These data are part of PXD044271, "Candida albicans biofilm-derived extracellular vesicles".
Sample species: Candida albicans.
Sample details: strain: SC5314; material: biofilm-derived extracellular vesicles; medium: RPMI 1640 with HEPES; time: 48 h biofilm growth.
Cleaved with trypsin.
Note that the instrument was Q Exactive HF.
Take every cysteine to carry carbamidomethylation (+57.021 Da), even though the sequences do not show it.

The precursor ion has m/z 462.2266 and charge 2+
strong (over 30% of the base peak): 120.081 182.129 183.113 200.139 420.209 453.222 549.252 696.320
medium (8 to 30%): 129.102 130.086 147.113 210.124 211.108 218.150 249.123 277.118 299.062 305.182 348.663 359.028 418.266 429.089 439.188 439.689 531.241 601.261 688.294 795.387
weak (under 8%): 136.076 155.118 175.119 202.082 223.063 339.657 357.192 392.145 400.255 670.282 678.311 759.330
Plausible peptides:
#1 QVFEDSAK - 0.99
PTMs: none
Chemical formula: C40H62N10O15
Calculated monoisotopic mass: 922.4396 Da
Precursor error: -1.0 ppm
Intensity explained: 75%
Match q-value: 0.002
Neutral mass: 922.439 Da
Specificity: one end was not made by the enzyme
Fragment annotation: {"imm F": 120.081, "y1-H2O": 129.102, "y1-NH3": 130.086, "y1": 147.113, "a2": 200.139, "b2-H2O": 210.124, "b2-NH3": 211.108, "y2": 218.150, "int FE-CO": 249.123, "int FE": 277.118, "y3": 305.182, "y6-H2O++": 339.657, "y6++": 348.663, "b3-H2O": 357.192, "int FED": 392.145, "y4": 420.209, "precursor-H2O++": 453.222, "y5-H2O": 531.241, "y5": 549.252, "b5-H2O": 601.261, "y6-H2O": 678.311, "b6-H2O": 688.294, "y6": 696.320, "b7-H2O": 759.330, "y7": 795.387}